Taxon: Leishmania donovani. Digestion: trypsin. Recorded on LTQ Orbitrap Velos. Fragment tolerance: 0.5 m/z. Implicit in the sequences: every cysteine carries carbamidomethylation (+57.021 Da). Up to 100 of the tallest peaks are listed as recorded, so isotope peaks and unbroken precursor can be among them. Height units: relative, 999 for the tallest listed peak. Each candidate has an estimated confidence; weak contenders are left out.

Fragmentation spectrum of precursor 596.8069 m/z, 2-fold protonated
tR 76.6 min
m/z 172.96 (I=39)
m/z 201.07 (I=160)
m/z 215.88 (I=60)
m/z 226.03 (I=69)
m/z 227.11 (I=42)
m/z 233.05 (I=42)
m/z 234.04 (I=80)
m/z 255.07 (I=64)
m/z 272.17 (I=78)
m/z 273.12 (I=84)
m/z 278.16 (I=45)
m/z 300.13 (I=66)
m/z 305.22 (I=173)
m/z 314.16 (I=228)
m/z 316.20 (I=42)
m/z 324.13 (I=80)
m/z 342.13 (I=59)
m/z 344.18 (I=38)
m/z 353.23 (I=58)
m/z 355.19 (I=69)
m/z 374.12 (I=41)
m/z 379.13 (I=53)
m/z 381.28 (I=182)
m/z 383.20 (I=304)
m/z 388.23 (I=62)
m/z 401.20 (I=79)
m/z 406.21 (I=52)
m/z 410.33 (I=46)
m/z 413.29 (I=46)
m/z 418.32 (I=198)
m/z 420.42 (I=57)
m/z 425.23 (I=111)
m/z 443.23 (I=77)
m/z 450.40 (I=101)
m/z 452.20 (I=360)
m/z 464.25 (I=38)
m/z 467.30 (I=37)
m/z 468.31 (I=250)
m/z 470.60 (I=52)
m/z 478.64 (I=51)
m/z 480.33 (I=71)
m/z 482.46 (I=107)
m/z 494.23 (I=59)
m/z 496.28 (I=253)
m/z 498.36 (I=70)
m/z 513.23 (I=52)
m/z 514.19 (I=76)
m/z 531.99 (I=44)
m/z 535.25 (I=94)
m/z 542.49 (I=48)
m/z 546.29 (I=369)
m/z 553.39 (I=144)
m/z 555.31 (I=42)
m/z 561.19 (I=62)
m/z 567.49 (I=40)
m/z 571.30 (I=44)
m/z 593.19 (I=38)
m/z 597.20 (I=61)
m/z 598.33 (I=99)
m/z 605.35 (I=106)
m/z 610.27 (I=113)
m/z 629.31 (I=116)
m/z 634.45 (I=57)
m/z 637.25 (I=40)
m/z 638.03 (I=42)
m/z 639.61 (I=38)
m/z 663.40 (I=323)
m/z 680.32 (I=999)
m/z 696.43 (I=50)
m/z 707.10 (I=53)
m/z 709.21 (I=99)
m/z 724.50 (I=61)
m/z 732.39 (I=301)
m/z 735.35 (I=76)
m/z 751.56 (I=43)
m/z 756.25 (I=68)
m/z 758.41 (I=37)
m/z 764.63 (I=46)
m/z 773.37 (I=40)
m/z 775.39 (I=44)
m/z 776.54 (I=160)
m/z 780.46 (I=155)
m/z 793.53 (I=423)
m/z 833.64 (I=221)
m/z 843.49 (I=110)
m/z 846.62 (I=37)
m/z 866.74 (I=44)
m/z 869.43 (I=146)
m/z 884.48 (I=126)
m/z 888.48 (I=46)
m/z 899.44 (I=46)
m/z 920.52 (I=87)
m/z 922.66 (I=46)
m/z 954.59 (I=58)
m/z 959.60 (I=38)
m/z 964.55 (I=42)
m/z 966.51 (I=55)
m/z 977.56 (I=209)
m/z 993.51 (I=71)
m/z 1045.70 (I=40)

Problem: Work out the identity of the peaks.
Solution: y2 at 234.04, b4-H2O at 255.07, b4 at 273.12, y3 at 305.22, b5-H2O at 342.13, y4 at 418.32, b6-H2O at 443.23, y6 at 546.29, y12^2 at 553.39, b7-H2O at 629.31, y7 at 732.39, b9 at 775.39, y8 at 833.64, b10 at 888.48, y9 at 920.52, y10 at 977.56

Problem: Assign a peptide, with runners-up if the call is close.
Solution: SGAGSTWGAIASK, 99%

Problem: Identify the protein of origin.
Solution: RNA binding protein, putative (CGC20_21215, A0A3S7X829), residues 154 to 166; number of other genes with the same peptide: 1.